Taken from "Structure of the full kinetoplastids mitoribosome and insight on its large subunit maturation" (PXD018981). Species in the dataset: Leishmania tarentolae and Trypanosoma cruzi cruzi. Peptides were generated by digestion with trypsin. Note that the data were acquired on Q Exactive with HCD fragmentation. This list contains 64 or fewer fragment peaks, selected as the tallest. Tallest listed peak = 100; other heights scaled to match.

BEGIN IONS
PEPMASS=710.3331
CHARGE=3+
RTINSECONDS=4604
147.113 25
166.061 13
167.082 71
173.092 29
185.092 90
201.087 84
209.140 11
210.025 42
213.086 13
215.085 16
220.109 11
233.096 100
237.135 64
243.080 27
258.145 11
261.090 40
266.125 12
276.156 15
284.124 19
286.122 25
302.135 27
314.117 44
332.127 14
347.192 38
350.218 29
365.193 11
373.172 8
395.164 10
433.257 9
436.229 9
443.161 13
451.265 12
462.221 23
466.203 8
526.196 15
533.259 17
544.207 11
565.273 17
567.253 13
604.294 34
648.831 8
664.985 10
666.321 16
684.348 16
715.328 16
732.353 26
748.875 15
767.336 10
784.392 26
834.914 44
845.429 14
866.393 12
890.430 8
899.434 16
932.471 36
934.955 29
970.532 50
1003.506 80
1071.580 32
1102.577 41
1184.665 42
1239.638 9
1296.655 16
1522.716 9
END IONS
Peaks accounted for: a2 (233.096), internal AE (201.087), y10 (1003.506), y17(2+) (834.914), b3-18 (314.117), y11 (1102.577), b2 (261.090), y3 (347.192), y9 (932.471), y6 (604.294), internal TA (173.092), y19(2+) (934.955), b2-18 (243.080), internal AET (302.135), y16(2+) (784.392), y7 (732.353), y1 (147.113), y4 (462.221), internal AET-18 (284.124), y5 (533.259), y14(2+) (684.348), y7-17 (715.328), y13 (1296.655), y18(2+) (899.434), y15(2+) (748.875), y2 (276.156), b3 (332.127), y8 (845.429), b4-18 (443.161), internal AGH (266.125), b5-18 (544.207), y2-18 (258.145), internal AGHV (365.193), y12 (1239.638), y18-18(2+) (890.430), internal AETA (373.172), y13(2+) (648.831)
Proposed sequence: EMAETAEAGHVASLQAADAEK (99%)
Precursor error: +1.5 ppm
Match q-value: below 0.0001
From protein: Uncharacterized protein (LtaPh_2209500, A0A640KGX4)
Residues: 1141-1161
Taxon: Leishmania tarentolae
Measured neutral mass: 2127.977 Da
Apparently also in the isolation window: VHITPQGLVATER (2+, m/z 710.90): b2 (237.135), b3 (350.218), b4 (451.265), y9 (970.532), y10 (1071.580), y11 (1184.665)